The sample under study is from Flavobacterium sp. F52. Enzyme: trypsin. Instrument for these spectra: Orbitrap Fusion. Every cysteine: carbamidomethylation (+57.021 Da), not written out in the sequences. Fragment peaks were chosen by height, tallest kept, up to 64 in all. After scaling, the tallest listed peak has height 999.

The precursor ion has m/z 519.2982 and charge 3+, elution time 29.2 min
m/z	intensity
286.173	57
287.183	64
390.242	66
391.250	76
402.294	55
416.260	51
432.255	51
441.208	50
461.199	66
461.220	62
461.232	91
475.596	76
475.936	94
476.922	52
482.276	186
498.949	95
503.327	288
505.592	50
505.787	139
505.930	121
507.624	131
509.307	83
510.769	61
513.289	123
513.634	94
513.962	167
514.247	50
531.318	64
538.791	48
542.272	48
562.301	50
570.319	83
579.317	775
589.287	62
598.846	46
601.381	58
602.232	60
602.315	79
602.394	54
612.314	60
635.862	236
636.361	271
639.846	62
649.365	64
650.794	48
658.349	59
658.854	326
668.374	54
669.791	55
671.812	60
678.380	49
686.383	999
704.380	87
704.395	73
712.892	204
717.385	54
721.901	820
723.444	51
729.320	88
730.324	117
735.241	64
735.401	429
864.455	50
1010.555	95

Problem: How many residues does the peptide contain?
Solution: Number of residues: 13.

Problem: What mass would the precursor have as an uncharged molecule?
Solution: 1554.873 Da. Working: subtract the proton mass 1.00728 from the m/z, then multiply by 3.

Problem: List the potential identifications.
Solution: IATLFFKPEAYKK
Chance of being right: 99%

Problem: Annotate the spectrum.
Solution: y11++ at 686.38; y12++ at 721.90; y9++ at 579.32; y6+ at 735.40; y10++ M+1 at 636.36; y10++ at 635.86; y12-H2O++ at 712.89; y8++ at 505.79; precursor-H2O+++ at 513.29; y8+ at 1010.56; y4+ at 509.31; y9-H2O++ at 570.32; internal-PEAY at 461.20; b3+ at 286.17; y6-H2O+ at 717.39; y7++ at 432.26

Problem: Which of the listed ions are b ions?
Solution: b3.

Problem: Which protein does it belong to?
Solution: Hypoxanthine phosphoribosyltransferase (NU08_3144, A0A444VWI0, Flavobacterium anhuiense), residues 126 to 138 (other genes whose proteins hold it: 1).